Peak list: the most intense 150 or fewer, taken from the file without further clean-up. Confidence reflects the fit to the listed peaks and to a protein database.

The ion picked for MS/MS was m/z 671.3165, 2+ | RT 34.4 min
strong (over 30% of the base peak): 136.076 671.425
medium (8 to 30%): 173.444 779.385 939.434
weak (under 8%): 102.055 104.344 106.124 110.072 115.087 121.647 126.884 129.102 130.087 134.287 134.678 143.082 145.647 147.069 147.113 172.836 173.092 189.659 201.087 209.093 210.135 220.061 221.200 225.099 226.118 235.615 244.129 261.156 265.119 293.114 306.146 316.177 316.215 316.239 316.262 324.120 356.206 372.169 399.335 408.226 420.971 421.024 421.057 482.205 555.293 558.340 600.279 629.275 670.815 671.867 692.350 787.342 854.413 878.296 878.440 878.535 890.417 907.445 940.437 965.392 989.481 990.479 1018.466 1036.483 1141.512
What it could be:
- AAYEQSHFFNK (prob. 99%)
Formula: C62H84N16O18
Theoretical neutral mass: 1340.6149 Da
Error: +2.6 ppm
Bond coverage: 9 of 10
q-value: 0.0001
Taxon: Homo sapiens
Order not fixed by the main ion series: none
Assigned peaks: 102.055 [imm(E)]; 110.072 [imm(H)]; 115.087 [a2]; 129.102 [y1-18]; 130.087 [y1-17]; 136.076 [imm(Y)]; 143.082 [b2]; 147.113 [y1]; 225.099 [SH internal]; 244.129 [y2-17]; 261.156 [y2]; 265.119 [YE-28 internal]; 293.114 [YE internal]; 306.146 [b3]; 372.169 [SHF internal]; 408.226 [y3]; 555.293 [y4]; 600.279 [y9^2+]; 692.350 [y5]; 779.385 [y6]; 787.342 [b7]; 890.417 [y7-17]; 907.445 [y7]; 1018.466 [y8-18]; 1036.483 [y8]

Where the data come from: Source organism: Homo sapiens. These peptides were analyzed without prior protease digestion. The instrument was Orbitrap Fusion.